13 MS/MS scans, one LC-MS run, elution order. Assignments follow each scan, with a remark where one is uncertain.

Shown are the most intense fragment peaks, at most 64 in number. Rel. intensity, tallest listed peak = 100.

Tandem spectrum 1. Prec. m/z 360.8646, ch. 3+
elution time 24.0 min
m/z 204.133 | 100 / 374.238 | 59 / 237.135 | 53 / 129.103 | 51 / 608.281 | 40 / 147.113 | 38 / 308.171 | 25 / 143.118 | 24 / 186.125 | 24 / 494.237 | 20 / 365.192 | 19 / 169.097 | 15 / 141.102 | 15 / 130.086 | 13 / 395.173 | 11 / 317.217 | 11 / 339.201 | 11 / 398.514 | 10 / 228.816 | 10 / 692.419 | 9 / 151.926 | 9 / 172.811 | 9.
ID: VHAGENVGIGK [very strong, 99%]
Elemental formula: C46H77N15O15; Precursor error: -0.4 ppm; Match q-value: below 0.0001; Precursor neutral mass: 1079.572 Da
Ions assigned:
147.113: y1 +K
204.133: y2 +G
317.217: y3 +I
374.238: y4 +G
237.135: b2 +VH
308.171: b3 +A
365.192: b4 +G
494.237: b5 +E
608.281: b6 +N
129.103: y1-H2O
130.086: y1-NH3
186.125: y2-H2O

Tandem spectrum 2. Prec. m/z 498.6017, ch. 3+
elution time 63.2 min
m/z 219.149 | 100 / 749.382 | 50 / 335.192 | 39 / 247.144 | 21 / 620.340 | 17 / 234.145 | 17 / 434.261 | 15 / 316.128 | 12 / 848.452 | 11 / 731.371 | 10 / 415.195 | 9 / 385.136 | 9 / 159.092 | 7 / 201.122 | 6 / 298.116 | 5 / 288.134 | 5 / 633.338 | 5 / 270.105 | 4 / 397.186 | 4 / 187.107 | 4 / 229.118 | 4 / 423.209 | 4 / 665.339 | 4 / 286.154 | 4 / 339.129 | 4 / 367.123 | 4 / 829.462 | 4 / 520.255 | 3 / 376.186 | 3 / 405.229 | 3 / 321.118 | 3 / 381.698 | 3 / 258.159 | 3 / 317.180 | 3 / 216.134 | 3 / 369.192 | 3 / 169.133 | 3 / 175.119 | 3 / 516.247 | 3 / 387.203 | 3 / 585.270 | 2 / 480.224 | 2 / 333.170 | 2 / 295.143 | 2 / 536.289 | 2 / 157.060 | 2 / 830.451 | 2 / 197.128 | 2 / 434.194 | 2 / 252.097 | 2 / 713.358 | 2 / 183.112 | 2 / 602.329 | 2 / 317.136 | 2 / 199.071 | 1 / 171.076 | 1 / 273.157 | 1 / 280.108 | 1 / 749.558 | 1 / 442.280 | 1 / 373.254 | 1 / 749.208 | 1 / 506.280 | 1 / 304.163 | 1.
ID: ERHLEPVIDMVR [strong, 90%]
Elemental formula: C64H108N20O19S; Precursor error: +0.8 ppm; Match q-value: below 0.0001; Precursor neutral mass: 1492.783 Da
Ions assigned:
175.119: y1 +R
405.229: y3 +MV
520.255: y4 +D
633.338: y5 +I
829.462: y7 +PV
286.154: b2 +ER
423.209: b3 +H
536.289: b4 +L
665.339: b5 +E
333.170: b5(2+)
381.698: b6(2+) +P
258.159: a2
Likely also present: FVEWVTSK [z=2] - y2 234.145, b2 247.144, y3 335.192, b3 376.186, y4 434.261, y5 620.340, y6 749.382, y7 848.452

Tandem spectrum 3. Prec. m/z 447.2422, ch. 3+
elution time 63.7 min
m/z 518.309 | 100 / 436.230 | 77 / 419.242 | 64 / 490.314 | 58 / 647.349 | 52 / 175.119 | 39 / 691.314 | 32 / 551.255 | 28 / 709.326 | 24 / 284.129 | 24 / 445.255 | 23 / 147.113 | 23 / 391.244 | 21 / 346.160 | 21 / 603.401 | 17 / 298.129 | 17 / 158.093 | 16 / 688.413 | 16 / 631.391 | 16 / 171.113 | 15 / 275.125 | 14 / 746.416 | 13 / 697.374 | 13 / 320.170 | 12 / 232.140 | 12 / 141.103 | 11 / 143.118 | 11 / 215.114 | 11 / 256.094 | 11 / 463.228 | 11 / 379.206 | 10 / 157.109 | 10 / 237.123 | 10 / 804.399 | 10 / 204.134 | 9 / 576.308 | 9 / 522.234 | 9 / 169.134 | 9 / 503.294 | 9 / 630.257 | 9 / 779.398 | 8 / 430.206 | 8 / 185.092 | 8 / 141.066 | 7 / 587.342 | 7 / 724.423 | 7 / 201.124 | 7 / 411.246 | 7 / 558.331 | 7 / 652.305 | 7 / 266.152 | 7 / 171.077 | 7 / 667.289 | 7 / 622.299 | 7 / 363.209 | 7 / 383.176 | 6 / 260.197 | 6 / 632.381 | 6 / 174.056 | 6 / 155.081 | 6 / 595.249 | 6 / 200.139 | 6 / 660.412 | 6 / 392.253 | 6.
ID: RYVVLGTDGFGR [very strong, 99%]
Elemental formula: C60H94N18O17; Precursor error: +0.3 ppm; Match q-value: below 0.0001; Precursor neutral mass: 1338.705 Da
Ions assigned:
175.119: y1 +R
232.140: y2 +G
379.206: y3 +F
436.230: y4 +G
551.255: y5 +D
652.305: y6 +T
709.326: y7 +G
320.170: b2 +RY
419.242: b3 +V
518.309: b4 +V
631.391: b5 +L
688.413: b6 +G
157.109: y1-H2O
158.093: y1-NH3
215.114: y2-NH3
691.314: y7-H2O
346.160: y7-H2O(2+)
804.399: y8-H2O
391.244: a3
490.314: a4
603.401: a5
143.118: int LG-CO
171.113: int LG

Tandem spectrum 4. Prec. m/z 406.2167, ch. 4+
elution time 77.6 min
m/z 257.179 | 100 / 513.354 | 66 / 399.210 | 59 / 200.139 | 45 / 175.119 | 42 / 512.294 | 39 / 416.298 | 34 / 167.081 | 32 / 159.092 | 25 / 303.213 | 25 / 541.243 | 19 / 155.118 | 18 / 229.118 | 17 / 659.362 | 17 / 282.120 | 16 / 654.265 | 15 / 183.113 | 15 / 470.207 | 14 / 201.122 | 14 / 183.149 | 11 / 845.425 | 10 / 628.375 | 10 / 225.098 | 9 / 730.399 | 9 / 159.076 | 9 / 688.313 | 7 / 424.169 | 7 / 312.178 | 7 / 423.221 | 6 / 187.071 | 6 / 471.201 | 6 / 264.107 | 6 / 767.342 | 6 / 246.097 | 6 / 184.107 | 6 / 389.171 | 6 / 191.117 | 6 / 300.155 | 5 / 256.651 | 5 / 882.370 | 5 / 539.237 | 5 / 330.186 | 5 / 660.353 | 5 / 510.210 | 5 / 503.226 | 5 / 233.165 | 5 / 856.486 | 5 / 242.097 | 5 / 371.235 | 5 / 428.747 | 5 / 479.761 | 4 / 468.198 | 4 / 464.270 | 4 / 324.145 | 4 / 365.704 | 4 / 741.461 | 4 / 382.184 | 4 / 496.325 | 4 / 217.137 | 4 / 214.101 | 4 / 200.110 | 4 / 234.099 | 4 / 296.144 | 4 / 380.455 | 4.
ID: NIGSHWADLDPLKR [very strong, 99%]
Elemental formula: C72H112N22O21; Precursor error: +0.3 ppm; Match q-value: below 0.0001; Precursor neutral mass: 1620.838 Da
Ions assigned:
175.119: y1 +R
303.213: y2 +K
416.298: y3 +L
513.354: y4 +P
257.179: y4(2+)
628.375: y5 +D
741.461: y6 +L
371.235: y6(2+)
856.486: y7 +D
428.747: y7(2+)
464.270: y8(2+) +A
496.325: y4-NH3
660.353: y11-H2O(2+)
200.139: a2
159.076: int AD-CO
187.071: int AD
201.122: int DL-CO
225.098: int SH
229.118: int DL
264.107: int GSH-H2O
282.120: int GSH
300.155: int ADL
324.145: int HW
468.198: int GSHW
510.210: int HWAD
159.092: imm W
Likely also present: QMLDAFLSHR [z=3] - y2 312.178, y3 399.210, y4 512.294, y5 659.362, y6 730.399, y7 845.425

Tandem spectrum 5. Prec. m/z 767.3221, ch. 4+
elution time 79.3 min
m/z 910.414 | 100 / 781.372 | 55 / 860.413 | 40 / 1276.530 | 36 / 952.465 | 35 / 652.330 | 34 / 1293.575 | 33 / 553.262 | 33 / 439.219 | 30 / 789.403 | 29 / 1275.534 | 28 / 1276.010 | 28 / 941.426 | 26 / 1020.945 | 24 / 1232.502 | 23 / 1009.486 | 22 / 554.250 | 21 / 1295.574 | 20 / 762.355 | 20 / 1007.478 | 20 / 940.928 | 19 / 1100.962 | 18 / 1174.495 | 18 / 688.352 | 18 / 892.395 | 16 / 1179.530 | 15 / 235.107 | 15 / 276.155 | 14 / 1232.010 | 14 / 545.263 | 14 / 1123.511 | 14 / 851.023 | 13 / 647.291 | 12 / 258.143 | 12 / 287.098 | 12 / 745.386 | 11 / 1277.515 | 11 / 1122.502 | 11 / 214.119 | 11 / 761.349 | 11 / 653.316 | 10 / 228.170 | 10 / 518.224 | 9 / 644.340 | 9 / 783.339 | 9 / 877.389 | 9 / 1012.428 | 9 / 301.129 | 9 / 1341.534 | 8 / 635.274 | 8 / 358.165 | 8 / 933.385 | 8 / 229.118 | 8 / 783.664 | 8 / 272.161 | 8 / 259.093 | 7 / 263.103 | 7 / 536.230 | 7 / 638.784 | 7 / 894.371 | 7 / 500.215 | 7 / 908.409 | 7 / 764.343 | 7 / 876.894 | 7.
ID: TVANMSDFC(cam)C(cam)GANDRDYHYTGVNWGR [very strong, 99%]
Elemental formula: C128H184N40O43S3; Precursor error: -0.3 ppm; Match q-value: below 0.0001; Precursor neutral mass: 3065.259 Da
Ions assigned:
688.352: y6
789.403: y7 +T
952.465: y8 +Y
545.263: y9(2+) +H
762.355: y12(2+) +RDY
876.894: y14(2+) +ND
940.928: y16(2+) +GA
1020.945: y17(2+) +C(cam)
1100.962: y18(2+) +C(cam)
1174.495: y19(2+) +F
783.339: y19(3+)
1232.010: y20(2+) +D
1275.534: y21(2+) +S
894.371: y22(3+) +M
272.161: b3 +TVA
1012.428: y17-NH3(2+)
500.215: b5-NH3
877.389: y14(2+) 13C
941.426: y16(2+) 13C
1232.502: y20(2+) 13C

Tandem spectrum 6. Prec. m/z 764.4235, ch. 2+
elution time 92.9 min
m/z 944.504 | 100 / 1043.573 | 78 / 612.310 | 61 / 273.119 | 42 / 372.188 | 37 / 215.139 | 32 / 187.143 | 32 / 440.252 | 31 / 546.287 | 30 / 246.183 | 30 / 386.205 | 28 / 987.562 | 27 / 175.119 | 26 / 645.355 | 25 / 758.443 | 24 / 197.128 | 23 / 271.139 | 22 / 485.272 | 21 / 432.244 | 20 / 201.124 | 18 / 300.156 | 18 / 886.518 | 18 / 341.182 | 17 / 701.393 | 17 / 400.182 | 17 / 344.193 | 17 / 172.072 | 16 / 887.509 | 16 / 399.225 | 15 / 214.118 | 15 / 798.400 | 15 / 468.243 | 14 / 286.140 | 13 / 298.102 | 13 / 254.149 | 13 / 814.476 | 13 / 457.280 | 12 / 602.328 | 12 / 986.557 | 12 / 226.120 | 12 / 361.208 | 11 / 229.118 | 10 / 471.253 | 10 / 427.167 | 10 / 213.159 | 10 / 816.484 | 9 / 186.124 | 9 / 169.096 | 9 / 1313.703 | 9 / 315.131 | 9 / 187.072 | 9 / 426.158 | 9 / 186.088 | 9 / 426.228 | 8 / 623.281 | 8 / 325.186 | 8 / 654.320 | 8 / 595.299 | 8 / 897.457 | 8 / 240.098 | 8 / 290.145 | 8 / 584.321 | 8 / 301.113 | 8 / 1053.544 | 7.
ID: LTGNVVGEIVNADVK [very strong, 99%]
Elemental formula: C66H114N18O23; Precursor error: +1.3 ppm; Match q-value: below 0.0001; Precursor neutral mass: 1526.832 Da
Ions assigned:
246.183: y2 +VK
361.208: y3 +D
432.244: y4 +A
546.287: y5 +N
645.355: y6 +V
758.443: y7 +I
944.504: y9 +GE
1043.573: y10 +V
1313.703: y13 +GNV
215.139: b2 +LT
386.205: b4 +GN
485.272: b5 +V
197.128: b2-H2O
254.149: b3-H2O
468.243: b5-NH3
187.143: a2
457.280: a5
172.072: int GN
186.088: int NA
186.124: int NV-CO
187.072: int GE
213.159: int IV
214.118: int NV
271.139: int GNV
273.119: int TGN
286.140: int VGE
300.156: int GEI
301.113: int NAD
372.188: int TGNV
399.225: int VGEI
400.182: int VNAD

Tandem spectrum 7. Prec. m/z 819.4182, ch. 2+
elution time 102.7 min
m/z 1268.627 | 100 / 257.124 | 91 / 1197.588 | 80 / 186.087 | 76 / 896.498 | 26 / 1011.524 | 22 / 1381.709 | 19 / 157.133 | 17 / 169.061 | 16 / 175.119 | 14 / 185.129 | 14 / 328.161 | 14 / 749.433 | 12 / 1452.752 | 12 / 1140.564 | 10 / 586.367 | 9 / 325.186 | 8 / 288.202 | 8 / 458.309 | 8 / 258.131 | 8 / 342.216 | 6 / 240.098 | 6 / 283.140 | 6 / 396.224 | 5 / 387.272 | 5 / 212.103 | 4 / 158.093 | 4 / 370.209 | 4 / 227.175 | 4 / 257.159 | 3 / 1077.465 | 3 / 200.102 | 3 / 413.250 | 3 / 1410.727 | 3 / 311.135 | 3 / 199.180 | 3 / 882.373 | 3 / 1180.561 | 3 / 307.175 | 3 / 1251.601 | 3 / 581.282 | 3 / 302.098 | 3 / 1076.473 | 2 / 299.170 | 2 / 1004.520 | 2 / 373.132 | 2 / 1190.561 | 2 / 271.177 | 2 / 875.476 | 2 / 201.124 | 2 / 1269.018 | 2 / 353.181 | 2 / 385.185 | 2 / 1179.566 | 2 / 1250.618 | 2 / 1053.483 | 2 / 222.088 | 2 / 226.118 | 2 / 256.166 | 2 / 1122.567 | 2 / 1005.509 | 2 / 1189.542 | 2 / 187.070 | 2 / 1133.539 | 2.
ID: GQAIAGEDFYQAVLR [very strong, 99%]
Elemental formula: C73H112N20O23; Precursor error: +0.6 ppm; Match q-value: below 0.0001; Precursor neutral mass: 1636.822 Da
Ions assigned:
175.119: y1 +R
288.202: y2 +L
387.272: y3 +V
458.309: y4 +A
586.367: y5 +Q
749.433: y6 +Y
896.498: y7 +F
1011.524: y8 +D
1140.564: y9 +E
1197.588: y10 +G
1268.627: y11 +A
1381.709: y12 +I
1452.752: y13 +A
186.087: b2 +GQ
257.124: b3 +A
370.209: b4 +I
271.177: y2-NH3
1122.567: y9-H2O
1180.561: y10-NH3
1250.618: y11-H2O
1251.601: y11-NH3
169.061: b2-NH3
240.098: b3-NH3
353.181: b4-NH3
158.093: a2
342.216: a4
157.133: int AI-CO
185.129: int AI
187.070: int GE
200.102: int QA
256.166: int AIA
299.170: int QAV
302.098: int GED

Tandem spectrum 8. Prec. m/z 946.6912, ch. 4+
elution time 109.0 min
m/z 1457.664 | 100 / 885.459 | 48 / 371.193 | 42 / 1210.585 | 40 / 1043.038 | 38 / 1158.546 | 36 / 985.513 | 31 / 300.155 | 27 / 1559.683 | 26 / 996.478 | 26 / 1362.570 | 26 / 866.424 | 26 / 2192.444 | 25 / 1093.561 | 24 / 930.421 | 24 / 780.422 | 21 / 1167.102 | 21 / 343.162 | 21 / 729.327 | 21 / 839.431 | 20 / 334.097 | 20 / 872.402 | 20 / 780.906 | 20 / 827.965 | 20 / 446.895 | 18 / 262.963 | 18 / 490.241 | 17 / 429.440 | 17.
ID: AAIDLNFSSVM(ox)MDGSLKEDGKTPSDYEYNVDVTR [very weak, 30%] / AAIDLNFSSVMM(ox)DGSLKEDGKTPSDYEYNVDVTR [very weak, 30%] / something unlisted [weak, 40%]
Too few site-determining ions to place the modification firmly.
Precursor neutral mass: 3782.736 Da
Ions assigned for the first candidate:
866.424: y7
1158.546: y9 +YE
1457.664: y12 +PSD
729.327: y12(2+)
872.402: y15(2+) +GKT
371.193: b4
930.421: b26(3+)
300.155: int AID
343.162: int DLN

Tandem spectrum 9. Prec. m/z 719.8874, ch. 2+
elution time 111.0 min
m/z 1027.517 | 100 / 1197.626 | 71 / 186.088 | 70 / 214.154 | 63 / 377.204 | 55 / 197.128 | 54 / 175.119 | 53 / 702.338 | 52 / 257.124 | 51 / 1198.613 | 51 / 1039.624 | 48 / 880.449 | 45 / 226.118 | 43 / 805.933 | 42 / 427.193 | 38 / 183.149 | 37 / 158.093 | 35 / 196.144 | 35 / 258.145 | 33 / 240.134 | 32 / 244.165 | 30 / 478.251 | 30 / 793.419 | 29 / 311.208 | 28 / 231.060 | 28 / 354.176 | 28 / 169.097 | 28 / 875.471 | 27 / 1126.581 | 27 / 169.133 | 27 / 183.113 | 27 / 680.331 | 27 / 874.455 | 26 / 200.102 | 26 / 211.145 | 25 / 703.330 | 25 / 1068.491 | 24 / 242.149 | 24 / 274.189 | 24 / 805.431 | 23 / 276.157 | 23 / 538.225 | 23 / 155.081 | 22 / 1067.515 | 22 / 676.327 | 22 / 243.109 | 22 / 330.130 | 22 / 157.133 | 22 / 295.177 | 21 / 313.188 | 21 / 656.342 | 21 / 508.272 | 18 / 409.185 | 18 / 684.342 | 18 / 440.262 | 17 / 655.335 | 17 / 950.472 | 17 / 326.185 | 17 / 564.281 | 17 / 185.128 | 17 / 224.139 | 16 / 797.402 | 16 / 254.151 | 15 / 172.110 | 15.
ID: QIAVFSLYNEVR [very strong, 99%]
Elemental formula: C66H103N17O19; Precursor error: -0.9 ppm; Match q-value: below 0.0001; Precursor neutral mass: 1437.760 Da
Ions assigned:
175.119: y1 +R
274.189: y2 +V
680.331: y5 +YNE
793.419: y6 +L
880.449: y7 +S
1027.517: y8 +F
1126.581: y9 +V
1197.626: y10 +A
242.149: b2 +QI
313.188: b3 +A
158.093: y1-NH3
224.139: b2-H2O
295.177: b3-H2O
214.154: a2

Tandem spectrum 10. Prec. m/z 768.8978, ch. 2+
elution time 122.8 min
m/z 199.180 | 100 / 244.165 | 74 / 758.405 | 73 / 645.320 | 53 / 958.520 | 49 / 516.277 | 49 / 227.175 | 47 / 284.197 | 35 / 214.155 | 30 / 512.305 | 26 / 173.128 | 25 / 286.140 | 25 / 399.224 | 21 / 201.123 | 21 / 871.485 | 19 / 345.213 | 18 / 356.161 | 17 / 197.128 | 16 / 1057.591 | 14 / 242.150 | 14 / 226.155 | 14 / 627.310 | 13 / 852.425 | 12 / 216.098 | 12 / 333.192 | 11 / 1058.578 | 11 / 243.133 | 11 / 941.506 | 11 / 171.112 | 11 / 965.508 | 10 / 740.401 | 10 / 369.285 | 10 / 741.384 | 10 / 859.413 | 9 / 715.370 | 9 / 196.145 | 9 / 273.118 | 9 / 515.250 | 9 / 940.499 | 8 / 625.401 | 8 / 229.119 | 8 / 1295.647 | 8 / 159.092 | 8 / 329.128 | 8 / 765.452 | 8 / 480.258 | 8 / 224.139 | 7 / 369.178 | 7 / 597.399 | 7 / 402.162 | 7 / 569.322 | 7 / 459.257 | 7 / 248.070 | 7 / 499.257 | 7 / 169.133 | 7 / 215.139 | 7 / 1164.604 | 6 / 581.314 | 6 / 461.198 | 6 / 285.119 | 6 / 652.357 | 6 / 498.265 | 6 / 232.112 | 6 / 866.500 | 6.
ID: QIMAQLGDVTFWK [strong, 90%]
Elemental formula: C71H109N17O19S; Precursor error: +0.3 ppm; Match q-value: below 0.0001; Precursor neutral mass: 1535.781 Da
Ions assigned:
333.192: y2 +WK
480.258: y3 +F
581.314: y4 +T
852.425: y7 +GDV
965.508: y8 +L
1164.604: y10 +AQ
1295.647: y11 +M
242.150: b2 +QI
224.139: b2-H2O
356.161: b3-NH3
214.155: a2
159.092: imm W
Likely also present: IIGIDLGTTNSC(cam)VSILEGNTPK [z=3] - b2 227.175, y2 244.165, b3 284.197, y3 345.213, y4 459.257, b5 512.305, y5 516.277, y6 645.320, y7 758.405, y8 871.485, y9 958.520, y10 1057.591

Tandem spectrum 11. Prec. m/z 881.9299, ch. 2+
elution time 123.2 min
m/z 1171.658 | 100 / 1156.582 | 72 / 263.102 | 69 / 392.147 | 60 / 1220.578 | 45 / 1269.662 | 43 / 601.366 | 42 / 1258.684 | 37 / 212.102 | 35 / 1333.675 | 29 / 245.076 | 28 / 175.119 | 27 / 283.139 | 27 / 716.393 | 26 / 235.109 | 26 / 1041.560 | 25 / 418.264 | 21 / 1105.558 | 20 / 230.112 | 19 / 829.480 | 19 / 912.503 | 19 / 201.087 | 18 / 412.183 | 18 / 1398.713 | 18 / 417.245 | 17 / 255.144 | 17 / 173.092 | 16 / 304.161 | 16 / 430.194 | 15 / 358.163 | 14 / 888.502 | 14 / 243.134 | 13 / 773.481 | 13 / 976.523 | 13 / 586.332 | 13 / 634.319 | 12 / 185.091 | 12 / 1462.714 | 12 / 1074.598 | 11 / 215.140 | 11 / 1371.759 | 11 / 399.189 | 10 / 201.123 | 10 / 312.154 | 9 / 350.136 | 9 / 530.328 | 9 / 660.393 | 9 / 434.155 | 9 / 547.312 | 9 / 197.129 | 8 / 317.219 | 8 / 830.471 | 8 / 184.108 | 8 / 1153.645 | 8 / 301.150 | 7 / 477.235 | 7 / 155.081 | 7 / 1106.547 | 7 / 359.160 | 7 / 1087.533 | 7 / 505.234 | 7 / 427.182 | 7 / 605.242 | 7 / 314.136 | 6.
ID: AGTAELDEM(ox)LDALLER [very strong, 99%]
Elemental formula: C73H123N19O29S; Precursor error: -0.1 ppm; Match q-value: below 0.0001; Precursor neutral mass: 1761.845 Da
Ions assigned:
175.119: y1 +R
304.161: y2 +E
417.245: y3 +L
530.328: y4 +L
601.366: y5 +A
716.393: y6 +D
829.480: y7 +L
976.523: y8 +M(ox)
1105.558: y9 +E
1220.578: y10 +D
1333.675: y11 +L
1462.714: y12 +E
230.112: b3 +AGT
301.150: b4 +A
430.194: b5 +E
1041.560: y9-CH4SO
1087.533: y9-H2O
1156.582: y10-CH4SO
1269.662: y11-CH4SO
1398.713: y12-CH4SO
212.102: b3-H2O
283.139: b4-H2O
412.183: b5-H2O
358.163: int ELD

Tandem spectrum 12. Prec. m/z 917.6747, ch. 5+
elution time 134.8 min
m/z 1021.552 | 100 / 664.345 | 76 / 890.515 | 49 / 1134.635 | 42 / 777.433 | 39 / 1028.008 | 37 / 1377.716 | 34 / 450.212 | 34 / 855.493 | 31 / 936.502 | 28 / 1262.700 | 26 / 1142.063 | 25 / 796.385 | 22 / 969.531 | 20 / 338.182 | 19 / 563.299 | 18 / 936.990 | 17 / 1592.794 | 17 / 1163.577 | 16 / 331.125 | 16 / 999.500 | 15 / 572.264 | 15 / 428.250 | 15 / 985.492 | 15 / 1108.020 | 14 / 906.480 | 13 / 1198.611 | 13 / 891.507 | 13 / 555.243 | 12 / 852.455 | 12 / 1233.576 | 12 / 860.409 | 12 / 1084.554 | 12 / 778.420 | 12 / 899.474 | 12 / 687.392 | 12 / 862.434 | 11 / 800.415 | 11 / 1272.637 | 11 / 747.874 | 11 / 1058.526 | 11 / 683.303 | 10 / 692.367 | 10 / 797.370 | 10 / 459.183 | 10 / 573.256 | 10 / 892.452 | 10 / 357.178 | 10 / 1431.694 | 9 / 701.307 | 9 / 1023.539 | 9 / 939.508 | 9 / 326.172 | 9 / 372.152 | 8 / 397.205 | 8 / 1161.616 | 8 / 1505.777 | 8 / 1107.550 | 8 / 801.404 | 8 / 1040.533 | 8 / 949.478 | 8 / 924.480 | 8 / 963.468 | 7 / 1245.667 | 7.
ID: FDDLQSLSGTLPSLQQQFLRLM(ox)SKEISQDQIMLITLGSMR [strong, 90%]
Elemental formula: C199H331N53O64S3; Precursor error: -1.4 ppm; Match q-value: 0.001; Precursor neutral mass: 4583.337 Da
Ions assigned:
450.212: y4
563.299: y5 +L
664.345: y6 +T
777.433: y7 +I
890.515: y8 +L
1021.552: y9 +M
1134.635: y10 +I
1262.700: y11 +Q
1377.716: y12 +D
1505.777: y13 +Q
1592.794: y14 +S
1245.667: y11-NH3
1431.694: b25-NH3(2+)
331.125: int SQD
357.178: int DLQ
372.152: int QDQ
459.183: int SQDQ

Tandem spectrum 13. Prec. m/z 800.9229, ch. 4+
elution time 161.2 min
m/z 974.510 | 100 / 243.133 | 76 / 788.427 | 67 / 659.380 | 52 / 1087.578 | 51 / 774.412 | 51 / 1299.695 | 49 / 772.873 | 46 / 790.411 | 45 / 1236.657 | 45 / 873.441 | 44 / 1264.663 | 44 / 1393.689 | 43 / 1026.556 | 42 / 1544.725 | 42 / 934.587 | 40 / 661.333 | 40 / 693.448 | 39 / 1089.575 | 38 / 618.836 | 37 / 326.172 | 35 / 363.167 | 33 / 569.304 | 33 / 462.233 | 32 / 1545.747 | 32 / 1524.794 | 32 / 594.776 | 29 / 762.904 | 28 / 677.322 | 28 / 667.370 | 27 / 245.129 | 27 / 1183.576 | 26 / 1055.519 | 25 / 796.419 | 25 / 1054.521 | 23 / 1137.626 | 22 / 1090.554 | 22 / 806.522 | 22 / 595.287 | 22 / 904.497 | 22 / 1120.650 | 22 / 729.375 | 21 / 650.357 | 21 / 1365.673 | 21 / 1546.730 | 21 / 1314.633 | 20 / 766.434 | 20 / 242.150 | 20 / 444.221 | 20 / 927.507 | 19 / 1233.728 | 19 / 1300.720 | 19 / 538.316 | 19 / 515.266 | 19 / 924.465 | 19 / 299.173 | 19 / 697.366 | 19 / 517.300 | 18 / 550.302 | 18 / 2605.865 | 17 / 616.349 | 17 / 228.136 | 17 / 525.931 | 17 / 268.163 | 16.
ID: LIPVIEDFRDTDVAGEPFVLWESNAIVR [strong, 90%]
Elemental formula: C147H226N36O44; Precursor error: +2.2 ppm; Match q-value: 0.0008; Precursor neutral mass: 3199.662 Da
Ions assigned:
659.380: y6
788.427: y7 +E
974.510: y8 +W
1087.578: y9 +L
667.370: y11(2+) +FV
927.507: b8
1299.695: b11 +RDT
650.357: b11(2+)
796.419: parent-H2O(4+)
228.136: int VAG
299.173: int NAI
Likely also present: VRLPQVLQWLGAQDAAGTPIDALC(cam)LQELK [z=4] - y4 517.300, y6 790.411, b7 806.522, b8 934.587

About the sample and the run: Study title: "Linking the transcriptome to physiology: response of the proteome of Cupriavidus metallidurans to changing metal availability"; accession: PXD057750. Biological source: Cupriavidus metallidurans CH34. Recorded for this sample: medium: Tris-buffered mineral salt medium with sodium gluconate. Cleaved with trypsin. Instrument: Orbitrap Exploris 480; fragmentation: HCD.